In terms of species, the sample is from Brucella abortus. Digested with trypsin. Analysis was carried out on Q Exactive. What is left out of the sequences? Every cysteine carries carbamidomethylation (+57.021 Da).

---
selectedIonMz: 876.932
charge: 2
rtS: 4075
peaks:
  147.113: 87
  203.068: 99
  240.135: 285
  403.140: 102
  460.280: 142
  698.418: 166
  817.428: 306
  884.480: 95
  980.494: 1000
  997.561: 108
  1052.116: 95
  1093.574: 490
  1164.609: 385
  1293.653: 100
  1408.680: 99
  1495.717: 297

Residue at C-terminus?
Lysine [K].

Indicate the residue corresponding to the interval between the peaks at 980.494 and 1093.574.
Observed difference: 113.080. Matching residue: leucine or isoleucine (L/I). Residue mass: 113.084.

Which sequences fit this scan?
* GTVSDEAIYDEIEALK	99%

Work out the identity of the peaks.
147.11 y1 | 460.28 y4 | 817.43 y7 | 980.49 y8 | 1093.57 y9 | 1164.61 y10 | 1293.65 y11 | 1408.68 y12 | 1495.72 y13 | 240.14 b3-18